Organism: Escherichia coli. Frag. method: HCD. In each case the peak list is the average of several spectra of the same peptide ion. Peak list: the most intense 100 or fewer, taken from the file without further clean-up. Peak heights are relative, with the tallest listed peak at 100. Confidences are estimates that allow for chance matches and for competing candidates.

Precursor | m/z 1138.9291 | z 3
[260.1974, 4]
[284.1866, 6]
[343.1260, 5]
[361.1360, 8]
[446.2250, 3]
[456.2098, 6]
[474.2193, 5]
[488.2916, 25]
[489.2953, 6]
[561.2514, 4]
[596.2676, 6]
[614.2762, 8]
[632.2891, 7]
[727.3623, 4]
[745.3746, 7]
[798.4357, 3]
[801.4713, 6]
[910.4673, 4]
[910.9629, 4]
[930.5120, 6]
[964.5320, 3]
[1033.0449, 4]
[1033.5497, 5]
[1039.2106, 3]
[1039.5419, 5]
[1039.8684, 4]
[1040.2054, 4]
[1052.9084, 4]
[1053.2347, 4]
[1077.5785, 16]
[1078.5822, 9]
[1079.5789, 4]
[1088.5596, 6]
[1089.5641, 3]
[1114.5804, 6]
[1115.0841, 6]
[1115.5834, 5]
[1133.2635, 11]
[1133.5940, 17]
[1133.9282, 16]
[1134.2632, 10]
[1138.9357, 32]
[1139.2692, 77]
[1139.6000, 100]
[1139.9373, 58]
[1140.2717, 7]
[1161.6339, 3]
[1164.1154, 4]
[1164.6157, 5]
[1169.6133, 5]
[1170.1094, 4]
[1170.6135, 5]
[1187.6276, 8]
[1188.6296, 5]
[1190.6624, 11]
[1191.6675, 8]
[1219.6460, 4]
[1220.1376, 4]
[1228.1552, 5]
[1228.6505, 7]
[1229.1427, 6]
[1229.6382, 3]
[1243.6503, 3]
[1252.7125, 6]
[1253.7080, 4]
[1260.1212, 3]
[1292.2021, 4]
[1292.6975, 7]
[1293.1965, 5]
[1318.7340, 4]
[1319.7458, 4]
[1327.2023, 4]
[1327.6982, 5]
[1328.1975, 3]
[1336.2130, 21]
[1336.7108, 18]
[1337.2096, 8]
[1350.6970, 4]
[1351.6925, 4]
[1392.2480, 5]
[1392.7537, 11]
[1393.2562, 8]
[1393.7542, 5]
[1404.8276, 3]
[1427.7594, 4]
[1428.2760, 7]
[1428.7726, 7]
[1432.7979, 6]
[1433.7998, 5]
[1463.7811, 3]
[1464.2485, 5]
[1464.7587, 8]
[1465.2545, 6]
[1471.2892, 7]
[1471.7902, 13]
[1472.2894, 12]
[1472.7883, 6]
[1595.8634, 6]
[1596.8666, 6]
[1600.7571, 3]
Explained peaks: y2 (260.1974), y4 (488.2916), y7 (801.4713), y8 (930.5120), y9 (1077.5785), y10 (1190.6624), y12 (1432.7979), y13 (1595.8634), y13(2+) (798.4357), y18(2+) (1033.0449), y19(2+) (1114.5804), y20(2+) (1164.1154), y21(2+) (1228.1552), y22(2+) (1292.2021), y24(2+) (1392.2480), y25(2+) (1427.7594), y26(2+) (1471.2892), b4 (361.1360), b5 (474.2193), b6 (561.2514), b7 (632.2891), b8 (745.3746), b11 (1088.5596), b12 (1187.6276), b13 (1350.6970), b18(2+) (910.4673), b22(2+) (1169.6133), b27(2+) (1464.2485), y21-NH3(2+) (1219.6460), y23-NH3(2+) (1327.2023), b4-H2O (343.1260), b5-H2O (456.2098), b7-H2O (614.2762), b8-H2O (727.3623), a5 (446.2250), prec-NH3(3+) (1133.2635), prec(3+) (1138.9357), y4 13C (489.2953), b18(2+) 13C (910.9629), y18(2+) 13C (1033.5497), y9 13C (1078.5822), y9 13C2 (1079.5789), b11 13C (1089.5641), y19(2+) 13C (1115.0841), y19(2+) 13C2 (1115.5834), prec-NH3(3+) 13C (1133.5940), prec-NH3(3+) 13C2 (1133.9282), prec-NH3(3+) 13C3 (1134.2632), prec(3+) 13C (1139.2692), prec(3+) 13C2 (1139.6000), prec(3+) 13C3 (1139.9373), y20(2+) 13C (1164.6157), b22(2+) 13C (1170.1094), b22(2+) 13C2 (1170.6135), b12 13C (1188.6296), y10 13C (1191.6675), y21-NH3(2+) 13C (1220.1376), y21(2+) 13C (1228.6505), y21(2+) 13C2 (1229.1427), y21(2+) 13C3 (1229.6382), y22(2+) 13C (1292.6975), y22(2+) 13C2 (1293.1965), y23-NH3(2+) 13C (1327.6982), y23-NH3(2+) 13C2 (1328.1975), b13 13C (1351.6925), y24(2+) 13C (1392.7537), y24(2+) 13C2 (1393.2562), y24(2+) 13C3 (1393.7542), y25(2+) 13C (1428.2760), y25(2+) 13C2 (1428.7726), y12 13C (1433.7998), b27(2+) 13C (1464.7587), b27(2+) 13C2 (1465.2545), y26(2+) 13C (1471.7902), y26(2+) 13C2 (1472.2894), y26(2+) 13C3 (1472.7883), y13 13C (1596.8666)
Call: SGDTLSAISKQVYGNANLYNKIFEANKPMLK
Confidence in the match: almost certain, 99%
Other candidates: none close
Modifications: none
Molecular formula: C152H244N40O47S
Backbone bonds with an ion: 18 of 30
Protein match: Potassium binding protein Kbp (kbp, P0ADE6)
Position in protein: 103-133
Order taken from the database: S1-T4, G14-L18, N20-K21, A25-K27, P28-M29, L30-K31